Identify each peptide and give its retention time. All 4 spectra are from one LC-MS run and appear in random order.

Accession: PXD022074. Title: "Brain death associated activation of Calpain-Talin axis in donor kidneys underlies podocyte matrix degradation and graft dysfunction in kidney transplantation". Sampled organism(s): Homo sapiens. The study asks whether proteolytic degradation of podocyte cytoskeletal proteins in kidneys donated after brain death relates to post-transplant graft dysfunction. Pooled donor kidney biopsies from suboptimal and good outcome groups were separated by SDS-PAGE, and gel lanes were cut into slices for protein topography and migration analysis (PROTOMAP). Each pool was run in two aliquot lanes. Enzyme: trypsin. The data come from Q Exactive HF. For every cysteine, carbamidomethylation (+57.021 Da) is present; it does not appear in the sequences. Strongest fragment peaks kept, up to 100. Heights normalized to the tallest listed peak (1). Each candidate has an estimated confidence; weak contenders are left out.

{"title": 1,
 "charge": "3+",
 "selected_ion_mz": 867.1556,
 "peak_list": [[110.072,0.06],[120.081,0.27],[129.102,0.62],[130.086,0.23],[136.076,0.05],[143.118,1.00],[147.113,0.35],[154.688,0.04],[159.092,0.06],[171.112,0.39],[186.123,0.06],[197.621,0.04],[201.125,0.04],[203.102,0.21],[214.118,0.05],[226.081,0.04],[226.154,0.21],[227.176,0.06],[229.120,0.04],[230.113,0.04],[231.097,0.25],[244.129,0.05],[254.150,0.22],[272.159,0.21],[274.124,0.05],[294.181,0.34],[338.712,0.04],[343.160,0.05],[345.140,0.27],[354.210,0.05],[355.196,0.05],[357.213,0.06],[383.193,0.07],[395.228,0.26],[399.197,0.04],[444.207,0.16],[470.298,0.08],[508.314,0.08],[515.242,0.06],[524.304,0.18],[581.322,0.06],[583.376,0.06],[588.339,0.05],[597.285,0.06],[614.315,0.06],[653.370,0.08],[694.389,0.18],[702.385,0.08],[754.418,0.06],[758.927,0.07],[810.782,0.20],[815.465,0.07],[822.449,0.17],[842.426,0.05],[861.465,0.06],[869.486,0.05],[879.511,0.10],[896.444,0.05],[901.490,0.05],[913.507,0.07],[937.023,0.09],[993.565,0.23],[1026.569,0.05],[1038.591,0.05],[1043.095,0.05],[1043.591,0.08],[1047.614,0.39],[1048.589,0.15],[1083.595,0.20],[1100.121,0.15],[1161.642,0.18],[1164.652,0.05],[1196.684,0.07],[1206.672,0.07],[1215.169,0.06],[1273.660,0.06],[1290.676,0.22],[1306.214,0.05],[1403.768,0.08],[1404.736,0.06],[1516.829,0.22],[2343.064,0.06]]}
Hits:
1. GITENVLDKILIENPKQWLTFK - 99%
Assignments: imm. F (120.081), y1-H2O (129.102), y1-NH3 (130.086), a2 (143.118), y1 (147.113), imm. W (159.092), b2 (171.112), internal NV-CO (186.123), internal TE-CO (203.102), internal NV (214.118), internal PK (226.154), internal IL (227.176), internal TE (231.097), internal DK (244.129), b3-H2O (254.150), b3 (272.159), y2 (294.181), internal ENV (343.160), internal TEN (345.140), internal PKQ (354.210), internal LDK (357.213), b4-H2O (383.193), y3 (395.228), internal TENV (444.207), internal LDKI (470.298), y4 (508.314), b5 (515.242), y8++ (524.304), y9++ (581.322), b6-NH3 (597.285), b6 (614.315), internal PKQWL (653.370), y5 (694.389), y11++ (702.385), internal PKQWLT (754.418), y12++ (758.927), y13++ (815.465), y6 (822.449), b8 (842.426), p-NH3+++ (861.465), y14++ (879.511), y15++ (937.023), y16++ (993.565), y17++ (1043.095), y17++ 13C (1043.591), y8 (1047.614), b10 (1083.595), y18++ (1100.121), y9 (1161.642), y19++ (1164.652), b11 (1196.684), y20-NH3++ (1206.672), y20++ (1215.169), y10-NH3 (1273.660), y10 (1290.676), y11 (1403.768), y12 (1516.829)
RT: 69.6 min

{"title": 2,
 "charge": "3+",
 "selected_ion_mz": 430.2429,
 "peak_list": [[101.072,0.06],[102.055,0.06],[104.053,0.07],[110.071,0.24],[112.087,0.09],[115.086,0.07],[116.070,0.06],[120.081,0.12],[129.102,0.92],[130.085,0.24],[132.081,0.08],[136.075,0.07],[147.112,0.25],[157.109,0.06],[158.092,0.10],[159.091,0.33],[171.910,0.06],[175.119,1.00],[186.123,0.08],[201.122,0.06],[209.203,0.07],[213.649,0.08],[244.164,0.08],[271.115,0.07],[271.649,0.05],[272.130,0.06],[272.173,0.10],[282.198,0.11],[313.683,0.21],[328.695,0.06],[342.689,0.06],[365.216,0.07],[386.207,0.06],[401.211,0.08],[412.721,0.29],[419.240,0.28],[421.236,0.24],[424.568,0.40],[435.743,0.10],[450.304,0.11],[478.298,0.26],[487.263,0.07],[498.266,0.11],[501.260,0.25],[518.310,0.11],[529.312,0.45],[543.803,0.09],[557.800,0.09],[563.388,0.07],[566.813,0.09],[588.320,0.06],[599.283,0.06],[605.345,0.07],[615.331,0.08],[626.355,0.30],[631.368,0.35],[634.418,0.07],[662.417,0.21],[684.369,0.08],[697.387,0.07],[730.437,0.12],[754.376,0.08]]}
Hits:
1. ILDRWSVMIR - 95%
Assignments: imm. M (104.053), imm. R-NH3 (112.087), y1-H2O (157.109), y1-NH3 (158.092), imm. W (159.091), y1 (175.119), b5++ (342.689), b6++ (386.207), y3 (419.240), p-NH3+++ (424.568), b7++ (435.743), b8++ (501.260), y4 (518.310), b9++ (557.800), y9++ (588.320), y5 (605.345), b5 (684.369), b6-NH3 (754.376)
RT: 28.8 min

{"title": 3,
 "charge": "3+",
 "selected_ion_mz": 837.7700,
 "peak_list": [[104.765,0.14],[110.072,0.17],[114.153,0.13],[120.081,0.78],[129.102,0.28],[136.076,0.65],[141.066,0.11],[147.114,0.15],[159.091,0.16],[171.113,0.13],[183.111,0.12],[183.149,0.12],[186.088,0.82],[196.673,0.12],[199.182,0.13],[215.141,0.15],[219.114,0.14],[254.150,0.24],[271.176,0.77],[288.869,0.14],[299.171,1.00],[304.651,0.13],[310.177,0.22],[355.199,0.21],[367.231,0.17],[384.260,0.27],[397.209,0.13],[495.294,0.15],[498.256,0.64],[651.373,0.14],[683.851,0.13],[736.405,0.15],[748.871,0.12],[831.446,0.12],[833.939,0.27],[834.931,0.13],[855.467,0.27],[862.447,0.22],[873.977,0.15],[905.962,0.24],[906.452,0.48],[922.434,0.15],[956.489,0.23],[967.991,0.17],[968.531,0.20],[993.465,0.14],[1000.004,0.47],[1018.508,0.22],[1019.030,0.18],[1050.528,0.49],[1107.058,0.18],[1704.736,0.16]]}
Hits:
1. GGALLTSTSGPGFHLM[+15.9949]LPFITSYK - 99%
Assignments: imm. H (110.072), imm. F (120.081), y1-H2O (129.102), imm. Y (136.076), y1 (147.114), b3 (186.088), internal LT (215.141), a4 (271.176), b4 (299.171), y2 (310.177), y3 (397.209), b6-H2O (495.294), y4 (498.256), y14++ (833.939), y7 (855.467), y15++ (862.447), y16++ (905.962), y17++ (956.489), y18++ (1000.004), y19++ (1050.528), y20++ (1107.058)
RT: 67.5 min

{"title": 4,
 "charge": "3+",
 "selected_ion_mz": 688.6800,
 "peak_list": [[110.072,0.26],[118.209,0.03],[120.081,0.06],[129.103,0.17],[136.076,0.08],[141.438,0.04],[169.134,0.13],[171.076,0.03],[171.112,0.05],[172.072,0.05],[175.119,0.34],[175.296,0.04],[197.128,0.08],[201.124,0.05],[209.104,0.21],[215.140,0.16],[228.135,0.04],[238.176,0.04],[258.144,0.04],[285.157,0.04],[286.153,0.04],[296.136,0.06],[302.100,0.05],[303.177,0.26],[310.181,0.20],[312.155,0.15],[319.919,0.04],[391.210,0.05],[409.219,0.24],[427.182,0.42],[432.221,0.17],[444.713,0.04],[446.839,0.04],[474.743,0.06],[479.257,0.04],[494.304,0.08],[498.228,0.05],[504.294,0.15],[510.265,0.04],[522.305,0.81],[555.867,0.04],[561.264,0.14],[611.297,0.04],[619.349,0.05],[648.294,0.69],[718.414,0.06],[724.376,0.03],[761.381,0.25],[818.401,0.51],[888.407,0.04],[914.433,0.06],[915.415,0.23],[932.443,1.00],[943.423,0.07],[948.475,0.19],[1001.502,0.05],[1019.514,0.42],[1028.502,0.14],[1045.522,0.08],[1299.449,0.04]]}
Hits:
1. AHSLLPVDDAINGLSEEQR - 90%
Assignments: imm. H (110.072), internal PV-CO (169.134), internal GL (171.112), internal NG (172.072), y1 (175.119), internal PV (197.128), internal SL (201.124), b2 (209.104), internal IN (228.135), internal GLS (258.144), internal ING (285.157), y2-NH3 (286.153), b3 (296.136), internal DDA (302.100), y2 (303.177), b6++ (310.181), internal PVD (312.155), b4-H2O (391.210), b4 (409.219), internal PVDD (427.182), y3 (432.221), b9++ (474.743), b5-H2O (504.294), b10++ (510.265), b5 (522.305), y4 (561.264), b6 (619.349), y5 (648.294), y6 (761.381), y7 (818.401), y8-H2O (914.433), y8-NH3 (915.415), y8 (932.443), b9 (948.475), b10-H2O (1001.502), b10 (1019.514), y9-NH3 (1028.502), y9 (1045.522)
RT: 53.0 min